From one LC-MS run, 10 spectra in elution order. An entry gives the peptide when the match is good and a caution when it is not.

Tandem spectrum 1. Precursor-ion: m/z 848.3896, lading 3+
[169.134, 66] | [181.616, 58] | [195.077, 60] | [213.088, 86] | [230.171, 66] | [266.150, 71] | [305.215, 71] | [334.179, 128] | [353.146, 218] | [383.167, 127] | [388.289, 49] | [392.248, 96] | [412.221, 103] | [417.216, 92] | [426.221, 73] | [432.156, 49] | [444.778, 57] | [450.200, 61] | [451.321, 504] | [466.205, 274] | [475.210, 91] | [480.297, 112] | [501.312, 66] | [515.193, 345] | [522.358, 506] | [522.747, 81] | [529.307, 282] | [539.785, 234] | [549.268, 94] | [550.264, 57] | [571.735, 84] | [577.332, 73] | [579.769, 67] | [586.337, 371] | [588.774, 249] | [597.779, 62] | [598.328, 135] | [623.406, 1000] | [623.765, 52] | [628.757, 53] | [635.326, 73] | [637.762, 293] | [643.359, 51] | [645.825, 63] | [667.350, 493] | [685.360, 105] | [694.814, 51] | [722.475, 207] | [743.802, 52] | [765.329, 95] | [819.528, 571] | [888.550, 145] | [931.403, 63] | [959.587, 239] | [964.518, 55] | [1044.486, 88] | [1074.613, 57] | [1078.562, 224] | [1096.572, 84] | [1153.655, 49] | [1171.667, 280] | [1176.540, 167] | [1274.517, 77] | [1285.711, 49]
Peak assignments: y1 +K[TMTpro] = 451.321; y2 +A = 522.358; y3 +T = 623.406; y4 +V = 722.475; y5 +P = 819.528; y9^2 = 635.326; b1 +[TMTpro]-S = 392.248; b2 +H = 529.307; b4^2 +S[Phospho]S[Phospho] = 432.156; b8 = 1274.517; b8^2 = 637.762; b10^2 +PD = 743.802; y6-H3PO4 = 888.550; y6-H3PO4^2 = 444.778; y7-H3PO4 = 959.587; y7-H3PO4^2 = 480.297; y8-H3PO4 = 1074.613; y9-H3PO4 = 1171.667; y9-H3PO4^2 = 586.337; y10-H3PO4 = 1285.711; y10-H3PO4^2 = 643.359; b3-H3PO4 = 598.328; b4-H3PO4 = 765.329; b4-H3PO4^2 = 383.167; b6-H3PO4^2 = 475.210; b6-H2O^2 = 515.193; b7-H2O^2 = 571.735; b8-H3PO4 = 1176.540; b8-H3PO4^2 = 588.774; b8-H2O^2 = 628.757; b10-H3PO4^2 = 694.814; a2 = 501.312; int. PD = 213.088; int. PSLN = 412.221; intact tag = 305.215
Suggested sequence: [TMTpro]-SHS[Phospho]S[Phospho]PSLNPDAS[Phospho]PVTAK[TMTpro]
How sure: high, 95%
Formula: C87[13C]14H168N23[15N]4O42P3 | Precursor mass error: +2.6 ppm | Explained intensity: 68% | Taxon: Mus musculus

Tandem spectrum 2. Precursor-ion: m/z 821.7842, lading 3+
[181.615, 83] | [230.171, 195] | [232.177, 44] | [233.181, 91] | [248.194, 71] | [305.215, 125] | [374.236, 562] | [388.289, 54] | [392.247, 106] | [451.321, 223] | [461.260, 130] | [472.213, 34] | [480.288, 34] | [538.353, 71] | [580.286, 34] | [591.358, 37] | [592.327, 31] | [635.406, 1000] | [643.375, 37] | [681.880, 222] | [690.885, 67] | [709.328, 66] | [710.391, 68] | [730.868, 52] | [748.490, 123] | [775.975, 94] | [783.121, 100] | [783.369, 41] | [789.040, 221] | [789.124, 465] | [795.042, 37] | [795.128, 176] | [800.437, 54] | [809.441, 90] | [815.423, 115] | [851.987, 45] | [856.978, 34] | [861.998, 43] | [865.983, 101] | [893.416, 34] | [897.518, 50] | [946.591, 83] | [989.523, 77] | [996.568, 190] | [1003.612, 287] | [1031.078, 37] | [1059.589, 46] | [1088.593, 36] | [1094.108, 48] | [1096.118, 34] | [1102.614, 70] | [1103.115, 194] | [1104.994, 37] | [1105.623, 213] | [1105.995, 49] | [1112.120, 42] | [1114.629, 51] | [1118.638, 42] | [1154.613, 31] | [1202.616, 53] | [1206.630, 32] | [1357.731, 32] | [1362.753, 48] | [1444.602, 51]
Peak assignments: y1 +K[TMTpro] = 451.321; y2 +S = 538.353; y3 +P = 635.406; y4 +L = 748.490; y6 +PT = 946.591; y7 +G = 1003.612; y8 +D = 1118.638; y9^2 +K[TMTpro] = 775.975; y11^2 +GD = 861.998; y12^2 +A = 897.518; y14^2 +PT = 996.568; b1 +[TMTpro]-S[Phospho] = 472.213; b8^2 = 730.868; b4-H3PO4 = 643.375; b6-H3PO4 = 815.423; b8-H3PO4 = 1362.753; b8-H3PO4^2 = 681.880; b9-H3PO4^2 = 710.391; b11-H3PO4^2 = 809.441; b12-H3PO4^2 = 865.983; precursor-H3PO4^3 = 789.124; intact tag = 305.215
Suggested sequence: [TMTpro]-S[Phospho]PTAGDK[TMTpro]DGPTLPSK[TMTpro]
How sure: very high, 98%
Formula: C86[13C]21H179N20[15N]6O36P | Precursor mass error: +2.8 ppm | Explained intensity: 51% | Taxon: Mus musculus

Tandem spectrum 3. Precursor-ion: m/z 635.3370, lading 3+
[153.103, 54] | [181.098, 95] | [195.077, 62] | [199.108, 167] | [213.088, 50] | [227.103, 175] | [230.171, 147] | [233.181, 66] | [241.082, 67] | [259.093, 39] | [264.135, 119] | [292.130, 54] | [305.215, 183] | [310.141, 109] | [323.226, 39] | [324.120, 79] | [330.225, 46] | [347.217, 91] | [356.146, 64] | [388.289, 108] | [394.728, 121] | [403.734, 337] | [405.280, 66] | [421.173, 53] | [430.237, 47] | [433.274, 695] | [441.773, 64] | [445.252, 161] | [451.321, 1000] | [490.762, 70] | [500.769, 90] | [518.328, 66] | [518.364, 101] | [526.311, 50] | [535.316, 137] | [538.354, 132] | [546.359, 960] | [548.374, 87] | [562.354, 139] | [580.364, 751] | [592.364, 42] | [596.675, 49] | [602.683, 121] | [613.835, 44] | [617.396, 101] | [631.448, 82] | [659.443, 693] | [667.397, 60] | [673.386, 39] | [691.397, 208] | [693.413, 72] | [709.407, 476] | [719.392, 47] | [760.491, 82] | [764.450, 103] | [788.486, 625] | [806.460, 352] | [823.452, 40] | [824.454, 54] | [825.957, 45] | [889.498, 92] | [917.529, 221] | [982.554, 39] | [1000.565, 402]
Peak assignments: y1 +K[TMTpro] = 451.321; y2 +E = 580.364; y3 +E = 709.407; y4 +P = 806.460; y4^2 = 403.734; b1 +[TMTpro]-Q = 433.274; b2 +L = 546.359; b3 +L = 659.443; b4 +E = 788.486; b5 +E = 917.529; y2-H2O = 562.354; y3-H2O = 691.397; y4-H2O^2 = 394.728; y5-H3PO4 = 889.498; y5-H3PO4^2 = 445.252; b6-H3PO4 = 1000.565; a1 = 405.280; a2 = 518.364; a3 = 631.448; a4 = 760.491; precursor-H3PO4^3 = 602.683; int. PE-CO = 199.108; int. PE = 227.103; int. EE-H2O = 241.082; int. EE = 259.093; int. PEE = 356.146; intact tag = 305.215
Suggested sequence: [TMTpro]-QLLEET[Phospho]PEEK[TMTpro]
How sure: very high, 99%
Formula: C68[13C]14H137N14[15N]4O30P | Precursor mass error: +2.9 ppm | Explained intensity: 76% | Taxon: Mus musculus | Specificity: one end was not made by the enzyme

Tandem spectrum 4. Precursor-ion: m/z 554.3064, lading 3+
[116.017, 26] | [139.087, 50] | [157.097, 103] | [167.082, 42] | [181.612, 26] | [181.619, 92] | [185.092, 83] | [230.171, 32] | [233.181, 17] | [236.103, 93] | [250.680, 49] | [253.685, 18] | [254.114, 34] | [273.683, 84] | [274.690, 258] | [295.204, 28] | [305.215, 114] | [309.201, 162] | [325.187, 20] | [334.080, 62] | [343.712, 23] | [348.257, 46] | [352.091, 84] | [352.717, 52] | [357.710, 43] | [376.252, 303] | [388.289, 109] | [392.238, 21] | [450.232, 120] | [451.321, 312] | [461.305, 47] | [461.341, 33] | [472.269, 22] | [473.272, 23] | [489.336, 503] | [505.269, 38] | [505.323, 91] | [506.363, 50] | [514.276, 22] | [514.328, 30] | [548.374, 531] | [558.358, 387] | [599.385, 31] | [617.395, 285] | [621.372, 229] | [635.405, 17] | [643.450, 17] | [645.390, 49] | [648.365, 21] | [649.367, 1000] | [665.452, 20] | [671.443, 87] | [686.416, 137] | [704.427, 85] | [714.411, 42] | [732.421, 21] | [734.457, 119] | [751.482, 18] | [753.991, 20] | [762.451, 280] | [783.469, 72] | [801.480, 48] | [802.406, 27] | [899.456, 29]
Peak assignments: y1 +K[TMTpro] = 451.321; y2 +P = 548.374; y2^2 = 274.690; y4 +SS[Phospho] = 802.406; y5 +P = 899.456; y5^2 = 450.232; b1 +[TMTpro]-A = 376.252; b2 +L = 489.336; b3 +C[Carbamidomethyl] = 649.367; b4 +I = 762.451; y3-H3PO4 = 617.395; y3-H3PO4^2 = 309.201; y4-H3PO4 = 704.427; y4-H3PO4^2 = 352.717; y5-H3PO4 = 801.480; a1 = 348.257; a2 = 461.341; a3 = 621.372; a4 = 734.457; int. PS-CO = 157.097; int. PS-H2O = 167.082; int. PS = 185.092; int. PSS[Phospho]-H2O = 334.080; int. PSS[Phospho] = 352.091; intact tag = 305.215
Suggested sequence: [TMTpro]-ALC[Carbamidomethyl]IPSS[Phospho]PK[TMTpro]
How sure: high, 95%
Also possible: [TMTpro]-ALC[Carbamidomethyl]IPS[Phospho]SPK[TMTpro] (very low, 5%)
Formula: C58[13C]14H124N13[15N]4O22PS | Precursor mass error: +3.5 ppm | Explained intensity: 71% | Taxon: Mus musculus | Specificity: one end was not made by the enzyme

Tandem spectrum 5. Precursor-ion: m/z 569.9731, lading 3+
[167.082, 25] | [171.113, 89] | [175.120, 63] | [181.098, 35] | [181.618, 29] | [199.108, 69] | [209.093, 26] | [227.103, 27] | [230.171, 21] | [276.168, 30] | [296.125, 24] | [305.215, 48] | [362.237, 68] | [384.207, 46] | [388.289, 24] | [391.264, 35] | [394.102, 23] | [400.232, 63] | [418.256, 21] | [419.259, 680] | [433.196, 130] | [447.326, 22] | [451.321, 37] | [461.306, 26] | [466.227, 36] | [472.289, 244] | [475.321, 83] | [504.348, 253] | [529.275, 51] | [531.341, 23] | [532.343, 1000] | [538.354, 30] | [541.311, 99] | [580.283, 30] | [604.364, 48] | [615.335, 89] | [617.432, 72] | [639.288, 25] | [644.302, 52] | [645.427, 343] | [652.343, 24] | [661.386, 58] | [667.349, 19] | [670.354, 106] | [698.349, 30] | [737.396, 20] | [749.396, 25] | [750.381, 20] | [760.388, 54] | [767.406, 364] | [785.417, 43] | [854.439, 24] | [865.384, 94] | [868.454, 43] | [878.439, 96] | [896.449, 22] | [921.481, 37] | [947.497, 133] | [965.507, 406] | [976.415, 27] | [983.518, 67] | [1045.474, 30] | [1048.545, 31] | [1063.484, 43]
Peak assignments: y1 +R = 175.120; y2 +T = 276.168; y4 +PV = 472.289; y5 +S[Phospho] = 639.288; y7 +PE = 865.384; y7^2 = 433.196; y9 +PT = 1063.484; b1 +[TMTpro]-N = 419.259; b2 +L = 532.343; b3 +L = 645.427; y5-H3PO4 = 541.311; y6-H3PO4 = 670.354; y7-H3PO4 = 767.406; y7-H3PO4^2 = 384.207; y8-H3PO4 = 868.454; y9-H3PO4 = 965.507; y9-H2O = 1045.474; a1 = 391.264; a2 = 504.348; a3 = 617.432; int. PT-CO = 171.113; int. PT-H2O = 181.098; int. PT = 199.108; int. PE-H2O = 209.093; int. PE = 227.103; int. PES[Phospho] = 394.102; intact tag = 305.215
Suggested sequence: [TMTpro]-NLLPTPES[Phospho]PVTR
How sure: very high, 99%
Formula: C66[13C]7H124N17[15N]2O25P | Precursor mass error: +2.7 ppm | Explained intensity: 74% | Taxon: Mus musculus | Specificity: one end was not made by the enzyme

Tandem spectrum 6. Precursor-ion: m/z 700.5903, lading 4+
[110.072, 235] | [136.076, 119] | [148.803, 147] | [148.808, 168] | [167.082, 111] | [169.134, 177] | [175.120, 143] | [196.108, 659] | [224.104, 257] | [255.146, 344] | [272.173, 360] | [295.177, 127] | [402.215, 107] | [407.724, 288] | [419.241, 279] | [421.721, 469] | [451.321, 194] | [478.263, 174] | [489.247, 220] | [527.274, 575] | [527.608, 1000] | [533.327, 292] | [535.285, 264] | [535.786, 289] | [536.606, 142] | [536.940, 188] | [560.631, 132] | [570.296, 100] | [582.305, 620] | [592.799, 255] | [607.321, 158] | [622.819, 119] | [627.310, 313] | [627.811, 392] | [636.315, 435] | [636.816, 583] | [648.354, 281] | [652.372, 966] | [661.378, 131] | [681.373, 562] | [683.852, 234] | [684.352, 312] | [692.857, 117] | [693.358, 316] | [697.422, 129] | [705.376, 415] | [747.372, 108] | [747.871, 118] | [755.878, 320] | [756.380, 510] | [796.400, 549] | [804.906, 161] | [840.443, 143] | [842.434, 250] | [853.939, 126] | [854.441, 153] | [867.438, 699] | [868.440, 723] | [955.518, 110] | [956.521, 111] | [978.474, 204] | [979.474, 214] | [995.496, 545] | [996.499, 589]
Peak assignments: y1 +R = 175.120; y2 +P = 272.173; y3 +F = 419.241; y4 +Y = 582.305; y5 +V = 681.373; y6 +D = 796.400; y7 +A = 867.438; y8 +Q = 995.496; b2 +[TMTpro]-LD = 533.327; b3 +D = 648.354; b4 +G = 705.376; b5 +H = 842.434; b5^2 = 421.721; b6 +L = 955.518; b6^2 = 478.263; b7^2 +N = 535.285; b8^2 +N[Deamidated] = 592.799; y2-NH3 = 255.146; y3-NH3 = 402.215; y8-NH3 = 978.474; y8-H2O^2 = 489.247; b9-H3PO4^2 = 627.310; b10-H3PO4^2 = 683.852; b12-H3PO4^2 = 755.878; b14-H3PO4^2 = 853.939; immonium H = 110.072; immonium Y = 136.076; b7^2 isotope = 535.786; b9-H3PO4^2 isotope = 627.811; b10-H3PO4^2 isotope = 684.352; b12-H3PO4^2 isotope = 756.380; b14-H3PO4^2 isotope = 854.441; y7 isotope = 868.440; b6 isotope = 956.521; y8-NH3 isotope = 979.474; y8 isotope = 996.499
Suggested sequence: [TMTpro]-LDDGHLNN[Deamidated]S[Phospho]LGSPVQADVYFPR
How sure: moderate, 75%
Also possible: [TMTpro]-LDDGHLN[Deamidated]NS[Phospho]LGSPVQADVYFPR (very low, 15%)

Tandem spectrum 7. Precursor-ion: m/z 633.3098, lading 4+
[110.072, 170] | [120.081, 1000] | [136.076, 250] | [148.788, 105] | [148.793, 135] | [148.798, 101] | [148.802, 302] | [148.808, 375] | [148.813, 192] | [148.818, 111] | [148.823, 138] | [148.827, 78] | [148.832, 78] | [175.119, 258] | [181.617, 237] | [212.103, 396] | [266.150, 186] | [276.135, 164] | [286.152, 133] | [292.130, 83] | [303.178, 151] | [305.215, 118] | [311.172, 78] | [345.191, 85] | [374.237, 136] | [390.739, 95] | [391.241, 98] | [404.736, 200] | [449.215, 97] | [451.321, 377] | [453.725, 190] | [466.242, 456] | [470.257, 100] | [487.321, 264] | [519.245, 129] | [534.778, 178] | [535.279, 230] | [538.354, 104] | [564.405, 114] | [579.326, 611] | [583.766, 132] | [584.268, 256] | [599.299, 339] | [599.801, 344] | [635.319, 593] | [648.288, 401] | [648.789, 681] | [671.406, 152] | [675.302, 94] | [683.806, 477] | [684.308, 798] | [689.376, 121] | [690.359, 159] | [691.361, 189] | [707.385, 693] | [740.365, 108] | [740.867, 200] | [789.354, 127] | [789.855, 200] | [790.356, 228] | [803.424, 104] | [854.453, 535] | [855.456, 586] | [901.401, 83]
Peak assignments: y1 +R = 175.119; y2 +Q = 303.178; y3 +Y = 466.242; y4 +L = 579.326; y5 +Q = 707.385; y6 +F = 854.453; b5^2 = 453.725; b6^2 +M = 519.245; b7^2 +E = 583.766; b8^2 +E = 648.288; b9^2 +A = 683.806; b11^2 +PN = 789.354; y2-NH3 = 286.152; y3-NH3 = 449.215; y5-NH3 = 690.359; b2-H3PO4 = 487.321; b4-H3PO4 = 671.406; b5-H3PO4^2 = 404.736; b6-H3PO4^2 = 470.257; b7-H3PO4^2 = 534.778; b8-H3PO4^2 = 599.299; b11-H3PO4^2 = 740.365; int. PN = 212.103; int. FQ = 276.135; int. YQ = 292.130; int. PNV = 311.172; immonium H = 110.072; immonium F = 120.081; immonium Y = 136.076; intact tag = 305.215; b7-H3PO4^2 isotope = 535.279; b8-H3PO4^2 isotope = 599.801; b11^2 isotope = 789.855; b11^2 2nd isotope = 790.356; y6 isotope = 855.456
Suggested sequence: [TMTpro]-S[Phospho]LPSHMEEAPNVFQLYQR
How sure: high, 95%
Formula: C103[13C]7H170N27[15N]2O35PS | Precursor mass error: +2.1 ppm | Explained intensity: 61% | Taxon: Mus musculus

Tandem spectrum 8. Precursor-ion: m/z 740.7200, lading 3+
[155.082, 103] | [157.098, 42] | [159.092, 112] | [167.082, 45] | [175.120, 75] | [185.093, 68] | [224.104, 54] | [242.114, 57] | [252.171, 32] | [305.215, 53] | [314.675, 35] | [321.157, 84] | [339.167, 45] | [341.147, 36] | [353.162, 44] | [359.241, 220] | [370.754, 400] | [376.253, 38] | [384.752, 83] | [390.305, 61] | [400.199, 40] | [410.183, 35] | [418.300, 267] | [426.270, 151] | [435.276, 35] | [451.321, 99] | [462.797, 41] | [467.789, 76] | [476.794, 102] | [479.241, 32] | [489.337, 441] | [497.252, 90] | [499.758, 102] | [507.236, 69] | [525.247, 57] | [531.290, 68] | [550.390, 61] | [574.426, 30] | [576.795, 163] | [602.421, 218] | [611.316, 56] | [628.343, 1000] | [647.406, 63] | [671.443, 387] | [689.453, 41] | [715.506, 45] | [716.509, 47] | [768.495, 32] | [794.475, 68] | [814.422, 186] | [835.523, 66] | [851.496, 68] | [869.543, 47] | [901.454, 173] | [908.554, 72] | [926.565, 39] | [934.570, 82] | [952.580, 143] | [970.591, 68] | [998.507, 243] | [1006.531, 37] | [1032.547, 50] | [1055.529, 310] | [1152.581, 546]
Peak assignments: y1 +R = 175.120; y3 +AL = 359.241; y5 +GD = 531.290; y6 +P = 628.343; y6^2 = 314.675; y7 +W = 814.422; y8 +S = 901.454; y9 +P = 998.507; y9^2 = 499.758; y10 +G = 1055.529; y11 +P = 1152.581; y11^2 = 576.795; b1 +[TMTpro]-L = 418.300; b2 +A = 489.337; b3 +I = 602.421; y6-NH3 = 611.316; b4-H3PO4 = 671.443; b5-H3PO4 = 768.495; b6-H3PO4 = 869.543; b7-H3PO4 = 970.591; a1 = 390.305; a3 = 574.426; int. PG = 155.082; int. PS-CO = 157.098; int. PS-H2O = 167.082; int. PS = 185.093; int. GPS-H2O = 224.104; int. GPS = 242.114; int. PGPS = 339.167; int. PGDA = 341.147; int. PGPSW = 525.247; immonium W = 159.092; intact tag = 305.215
Suggested sequence: [TMTpro]-LAIS[Phospho]PTTPGPSWPGDALR
How sure: high, 85%
Also possible: [TMTpro]-LAISPT[Phospho]TPGPSWPGDALR (very low, 10%)
Formula: C91[13C]7H156N23[15N]2O31P | Precursor mass error: +3.1 ppm | Explained intensity: 70% | Taxon: Mus musculus | Specificity: one end was not made by the enzyme

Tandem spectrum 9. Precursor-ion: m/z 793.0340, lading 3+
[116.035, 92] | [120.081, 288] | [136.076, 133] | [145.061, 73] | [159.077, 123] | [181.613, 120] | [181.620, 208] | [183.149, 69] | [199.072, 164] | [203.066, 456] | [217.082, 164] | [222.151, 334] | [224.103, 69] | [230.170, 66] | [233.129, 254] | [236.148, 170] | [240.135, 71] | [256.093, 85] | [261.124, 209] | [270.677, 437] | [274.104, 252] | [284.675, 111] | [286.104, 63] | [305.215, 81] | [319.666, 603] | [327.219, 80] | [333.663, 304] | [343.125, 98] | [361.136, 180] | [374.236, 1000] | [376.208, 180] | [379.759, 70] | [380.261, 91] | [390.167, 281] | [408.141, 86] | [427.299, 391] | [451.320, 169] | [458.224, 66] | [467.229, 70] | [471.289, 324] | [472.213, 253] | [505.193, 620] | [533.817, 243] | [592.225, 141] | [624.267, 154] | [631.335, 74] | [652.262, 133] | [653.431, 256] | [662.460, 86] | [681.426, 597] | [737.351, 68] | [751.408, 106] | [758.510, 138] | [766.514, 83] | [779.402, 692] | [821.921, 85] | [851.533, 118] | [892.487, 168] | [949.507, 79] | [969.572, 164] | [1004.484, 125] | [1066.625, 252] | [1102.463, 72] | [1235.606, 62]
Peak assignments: immonium Y = 136.076; intact tag = 305.215
Suggested sequence: [TMTpro]-C[Carbamidomethyl]AC[Carbamidomethyl]K[TMTpro]PGY[Phospho]TGTQC[Carbamidomethyl]ER selected as M+1
How sure: very low, 35%

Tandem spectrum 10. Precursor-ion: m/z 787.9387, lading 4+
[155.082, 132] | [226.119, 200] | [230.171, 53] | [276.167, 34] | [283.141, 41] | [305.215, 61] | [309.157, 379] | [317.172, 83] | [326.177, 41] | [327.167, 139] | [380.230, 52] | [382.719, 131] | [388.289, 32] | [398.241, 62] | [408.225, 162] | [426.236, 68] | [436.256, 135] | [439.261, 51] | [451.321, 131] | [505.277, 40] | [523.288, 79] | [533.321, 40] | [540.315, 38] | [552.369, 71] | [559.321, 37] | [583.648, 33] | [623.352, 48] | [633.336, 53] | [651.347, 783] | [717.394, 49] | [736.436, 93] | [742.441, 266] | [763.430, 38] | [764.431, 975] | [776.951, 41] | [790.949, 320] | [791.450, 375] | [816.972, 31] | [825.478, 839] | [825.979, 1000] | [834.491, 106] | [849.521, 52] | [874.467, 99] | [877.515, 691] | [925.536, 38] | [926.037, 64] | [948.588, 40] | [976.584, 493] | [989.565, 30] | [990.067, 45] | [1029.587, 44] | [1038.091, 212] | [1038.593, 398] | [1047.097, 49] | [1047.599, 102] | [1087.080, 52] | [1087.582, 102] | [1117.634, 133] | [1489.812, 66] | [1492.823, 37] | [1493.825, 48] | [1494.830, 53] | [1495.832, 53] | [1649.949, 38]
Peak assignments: y1 +K[TMTpro] = 451.321; y2 +T = 552.369; y7 = 1117.634; y7^2 = 559.321; y10^2 +PLR = 742.441; y12^2 +PS[Phospho] = 874.467; y17^2 = 1087.080; b1 +[TMTpro]-M = 436.256; b2 +S = 523.288; b3 +Q = 651.347; b4 +L = 764.431; b5 +L = 877.515; b6 +V = 976.584; y11-H3PO4^2 = 776.951; y12-H3PO4 = 1649.949; y12-H3PO4^2 = 825.478; y14-H3PO4^2 = 925.536; y16-H3PO4^2 = 989.565; y17-H3PO4^2 = 1038.091; b2-H2O = 505.277; b3-H2O = 633.336; a3 = 623.352; a4 = 736.436; a5 = 849.521; a6 = 948.588; int. PG = 155.082; int. PQ = 226.119; int. GPQ = 283.141; int. PQT-H2O = 309.157; int. PQT = 327.167; int. PGATV = 426.236; intact tag = 305.215; y12-H3PO4^2 isotope = 825.979; y14-H3PO4^2 isotope = 926.037; y16-H3PO4^2 isotope = 990.067; y17-H3PO4^2 isotope = 1038.593; y17^2 isotope = 1087.582
Suggested sequence: [TMTpro]-MSQLLVPGATVPS[Phospho]PLRPWGPQTK[TMTpro]
How sure: very high, 99%
Formula: C128[13C]14H233N32[15N]4O39PS | Precursor mass error: +2.9 ppm | Explained intensity: 79% | Taxon: Mus musculus

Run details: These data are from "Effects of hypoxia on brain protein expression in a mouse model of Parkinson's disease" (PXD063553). Taxon: Mus musculus. The study tests whether chronic continuous hypoxia (11% oxygen) prevents neurodegeneration in a mouse Parkinson's disease model made by intrastriatal injection of alpha-synuclein preformed fibrils, with alpha-synuclein monomer as the control. Substantia nigra proteomes and phosphoproteomes from four groups (monomer or fibril injection, each under normoxia or hypoxia) were quantified by TMTpro multiplexing. Experimental condition: strain: C57BL/6J; material: substantia nigra; extract: phosphopeptide enrichment (Fe-NTA); method: TMTpro multiplex, Orbitrap LC-MS/MS; mixed conditions: alpha-synuclein monomer or preformed fibril injection, normoxia (21% oxygen) or hypoxia (11% oxygen). Digestion enzyme: trypsin. Dissociation method: HCD.